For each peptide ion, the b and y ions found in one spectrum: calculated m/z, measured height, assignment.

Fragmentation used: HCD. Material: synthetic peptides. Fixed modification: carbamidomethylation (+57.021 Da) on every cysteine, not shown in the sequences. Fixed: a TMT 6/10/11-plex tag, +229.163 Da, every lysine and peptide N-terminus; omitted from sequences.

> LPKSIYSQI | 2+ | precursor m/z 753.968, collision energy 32
- 260.160 | 60 y2
- 343.254 | 999 b1
- 347.193 | 40 y3
- 440.307 | 10 b2
- 442.802 | 120 b4^2+
- 499.344 | 420 b5^2+
- 510.256 | 20 y4
- 580.876 | 539 b6^2+
- 582.845 | 70 y8^2+
- 624.392 | 420 b7^2+
- 688.421 | 799 b8^2+
- 797.565 | 20 b3
- 884.597 | 30 b4
- 997.681 | 40 b5
- 1067.630 | 10 y7
- 1160.744 | 40 b6
- 1164.683 | 490 y8
- 1247.776 | 30 b7

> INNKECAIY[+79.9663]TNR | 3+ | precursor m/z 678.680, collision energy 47
- 175.119 | 999 y1
- 289.162 | 210 y2
- 343.254 | 400 b1
- 390.210 | 160 y3
- 457.297 | 300 b2
- 464.803 | 170 b4^2+
- 529.324 | 330 b5^2+
- 571.340 | 170 b3
- 609.339 | 529 b6^2+
- 633.239 | 130 y4
- 644.858 | 370 b7^2+
- 701.400 | 90 b8^2+
- 746.323 | 60 y5
- 817.360 | 80 y6
- 822.915 | 20 b9^2+
- 977.391 | 70 y7

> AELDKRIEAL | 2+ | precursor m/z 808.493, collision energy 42
- 132.102 | 30 y1
- 203.139 | 40 y2
- 301.207 | 360 b1
- 430.250 | 549 b2
- 479.816 | 669 y6^2+
- 508.313 | 40 b5^2+
- 537.329 | 60 y7^2+
- 543.334 | 160 b3
- 586.364 | 280 b6^2+
- 593.871 | 60 y8^2+
- 601.367 | 140 y5
- 642.906 | 30 b7^2+
- 658.361 | 999 b4
- 707.427 | 150 b8^2+
- 958.625 | 919 y6
- 1015.619 | 50 b5
- 1073.652 | 80 y7
- 1186.736 | 70 y8
- 1315.778 | 50 y9

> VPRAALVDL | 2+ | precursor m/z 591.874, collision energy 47
- 132.102 | 140 y1
- 247.129 | 160 y2
- 327.218 | 100 b4^2+
- 329.239 | 999 b1
- 346.197 | 10 y3
- 362.737 | 290 b5^2+
- 419.279 | 220 b6^2+
- 468.813 | 80 b7^2+
- 526.327 | 140 b8^2+
- 582.393 | 20 b3
- 653.430 | 60 b4
- 757.457 | 10 y7
- 837.551 | 60 b6
- 854.509 | 110 y8

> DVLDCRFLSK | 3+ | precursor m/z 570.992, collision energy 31
- 345.197 | 130 b1
- 376.276 | 70 y1
- 440.284 | 20 y5^2+
- 444.266 | 100 b2
- 463.308 | 190 y2
- 494.758 | 50 b6^2+
- 520.300 | 999 y6^2+
- 557.350 | 100 b3
- 576.392 | 100 y3
- 577.813 | 10 y7^2+

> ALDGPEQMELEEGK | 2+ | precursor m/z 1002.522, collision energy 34
- 301.207 | 250 b1
- 376.276 | 100 y1
- 414.291 | 200 b2
- 433.297 | 290 y2
- 529.318 | 999 b3
- 562.340 | 180 y3
- 586.340 | 140 b4
- 691.382 | 140 y4
- 804.466 | 120 y5
- 812.435 | 80 b6
- 933.509 | 120 y6
- 940.494 | 100 b7
- 1064.550 | 90 y7
- 1071.534 | 40 b8
- 1192.608 | 50 y8
- 1200.577 | 120 b9
- 1313.661 | 50 b10
- 1321.651 | 10 y9
- 1418.703 | 60 y10
- 1442.703 | 60 b11
- 1475.725 | 360 y11
- 1571.746 | 30 b12
- 1590.752 | 60 y12
- 1628.768 | 10 b13
- 1703.836 | 40 y13

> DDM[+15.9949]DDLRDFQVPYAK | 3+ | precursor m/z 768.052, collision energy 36
- 345.197 | 100 b1
- 354.218 | 60 y4^2+
- 376.276 | 180 y1
- 403.752 | 10 y5^2+
- 447.313 | 170 y2
- 460.224 | 220 b2
- 610.376 | 90 y3
- 611.266 | 30 b8^2+
- 676.880 | 30 y9^2+
- 707.429 | 639 y4
- 722.286 | 20 b4
- 733.422 | 999 y10^2+
- 748.830 | 50 b10^2+
- 790.935 | 110 y11^2+
- 806.497 | 70 y5
- 837.313 | 100 b5
- 921.966 | 10 y13^2+
- 934.556 | 10 y6
- 950.397 | 10 b6
- 963.941 | 10 b14^2+
- 1081.624 | 30 y7
- 1196.651 | 20 y8

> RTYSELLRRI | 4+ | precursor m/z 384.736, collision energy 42
- 132.102 | 58 y1
- 193.639 | 275 b1^2+
- 222.656 | 116 y3^2+
- 244.163 | 217 b2^2+
- 279.198 | 782 y4^2+
- 288.203 | 405 y2
- 296.187 | 72 y7^3+
- 325.695 | 246 b3^2+
- 335.740 | 333 y5^2+
- 369.211 | 391 b4^2+
- 386.271 | 72 b1
- 400.261 | 130 y6^2+
- 416.914 | 87 b8^3+
- 433.732 | 999 b5^2+
- 443.777 | 391 y7^2+
- 490.274 | 116 b6^2+
- 525.309 | 145 y8^2+
- 557.388 | 43 y4
- 575.833 | 87 y9^2+
- 650.382 | 43 b3
- 737.414 | 72 b4
- 866.457 | 159 b5

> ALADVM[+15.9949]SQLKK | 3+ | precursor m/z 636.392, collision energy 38
- 301.207 | 589 b1
- 367.270 | 80 y2^2+
- 376.276 | 480 y1
- 414.291 | 400 b2
- 423.812 | 120 y3^2+
- 485.328 | 230 b3
- 487.842 | 330 y4^2+
- 531.358 | 280 y5^2+
- 600.355 | 999 b4
- 604.875 | 40 y6^2+
- 654.410 | 90 y7^2+
- 699.424 | 270 b5
- 711.923 | 40 y8^2+
- 733.534 | 170 y2
- 747.442 | 70 y9^2+
- 766.450 | 50 b10^2+
- 803.984 | 30 y10^2+
- 846.459 | 20 b6
- 846.618 | 100 y3
- 974.676 | 40 y4
- 1061.708 | 80 y5
- 1531.892 | 50 b10